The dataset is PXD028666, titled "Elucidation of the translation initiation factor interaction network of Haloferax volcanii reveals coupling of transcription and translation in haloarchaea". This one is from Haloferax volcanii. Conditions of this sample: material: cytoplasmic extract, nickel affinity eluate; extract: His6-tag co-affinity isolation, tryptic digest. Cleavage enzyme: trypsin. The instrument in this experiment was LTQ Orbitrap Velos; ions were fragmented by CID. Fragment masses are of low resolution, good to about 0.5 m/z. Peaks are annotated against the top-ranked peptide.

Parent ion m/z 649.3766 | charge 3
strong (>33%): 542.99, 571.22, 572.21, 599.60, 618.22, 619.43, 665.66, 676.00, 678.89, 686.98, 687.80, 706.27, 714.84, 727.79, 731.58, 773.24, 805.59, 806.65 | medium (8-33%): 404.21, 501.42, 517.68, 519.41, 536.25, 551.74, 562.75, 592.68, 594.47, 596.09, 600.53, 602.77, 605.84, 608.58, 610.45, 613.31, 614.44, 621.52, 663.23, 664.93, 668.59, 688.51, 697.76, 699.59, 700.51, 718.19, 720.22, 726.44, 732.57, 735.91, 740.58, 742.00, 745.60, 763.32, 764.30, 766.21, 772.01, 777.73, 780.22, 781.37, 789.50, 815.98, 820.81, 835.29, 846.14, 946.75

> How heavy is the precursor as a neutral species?
1945.108 Da, calculated as (m/z − 1.00728) × 3.

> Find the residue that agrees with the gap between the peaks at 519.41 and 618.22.
The spacing comes out at 98.81. That corresponds to valine (V), residue mass 99.07.

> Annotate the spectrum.
y4	404.21
y5 +D	519.41
y6 +V	618.22
y7 +I	731.58
y11(2+)	571.22
b4	536.25
b7 +LGV	805.59
b9(2+) +PV	501.42
b10(2+) +T	551.74
b11(2+) +L	608.58
b12(2+) +I	664.93
b13(2+) +V	714.84
b14(2+) +D	772.01
y14(2+) or b6	706.27
y7 isotope	732.57
b7 isotope	806.65

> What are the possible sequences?
#1 RLHELGVPVTLIVDSAAR [very strong]

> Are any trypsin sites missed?
1 in total, after R1.

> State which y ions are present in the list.
y4, y5, y6, y7 and y11.

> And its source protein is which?
Ribose 1,5-bisphosphate isomerase (HVO_0966, D4GV73), residues 168 to 185.

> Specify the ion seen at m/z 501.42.
m/z 501.42 represents b9(2+), namely the first 9 residues (RLHELGVPV), charge 2+.